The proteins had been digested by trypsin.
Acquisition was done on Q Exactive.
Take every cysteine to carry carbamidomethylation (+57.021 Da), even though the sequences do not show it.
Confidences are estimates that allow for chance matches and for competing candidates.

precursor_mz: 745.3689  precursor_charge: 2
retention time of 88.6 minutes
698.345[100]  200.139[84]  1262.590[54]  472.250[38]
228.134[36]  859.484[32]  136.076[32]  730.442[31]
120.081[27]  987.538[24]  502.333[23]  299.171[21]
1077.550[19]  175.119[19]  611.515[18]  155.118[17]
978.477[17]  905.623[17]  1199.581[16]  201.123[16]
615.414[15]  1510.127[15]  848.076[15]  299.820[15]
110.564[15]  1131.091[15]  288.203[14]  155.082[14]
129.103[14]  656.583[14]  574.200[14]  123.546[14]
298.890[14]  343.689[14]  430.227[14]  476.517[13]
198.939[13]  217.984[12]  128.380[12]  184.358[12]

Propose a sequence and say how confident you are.
1. NIDCGAEDITILR | high, 99%

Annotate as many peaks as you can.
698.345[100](none)  200.139[84](a2)  1262.590[54](y11)  472.250[38](none)
228.134[36](b2)  859.484[32](y7)  136.076[32](none)  730.442[31](y6)
120.081[27](none)  987.538[24](y9)  502.333[23](y4)  299.171[21](none)
1077.550[19](none)  175.119[19](y1)  611.515[18](none)  155.118[17](none)
978.477[17](none)  905.623[17](none)  1199.581[16](none)  201.123[16](none)
615.414[15](y5)  1510.127[15](none)  848.076[15](none)  299.820[15](none)
110.564[15](none)  1131.091[15](none)  288.203[14](y2)  155.082[14](none)
129.103[14](none)  656.583[14](none)  574.200[14](none)  123.546[14](none)
298.890[14](none)  343.689[14](none)  430.227[14](none)  476.517[13](none)
198.939[13](none)  217.984[12](none)  128.380[12](none)  184.358[12](none)

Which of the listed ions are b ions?
b2.

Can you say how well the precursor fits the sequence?
A theoretical m/z of 745.3694 puts the error at -0.7 ppm.

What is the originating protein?
Paraoxonase (LOC115567495, A0A671TVX3), residues 49 to 61.

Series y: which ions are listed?
y1, y2, y4, y5, y6, y7, y9 and y11.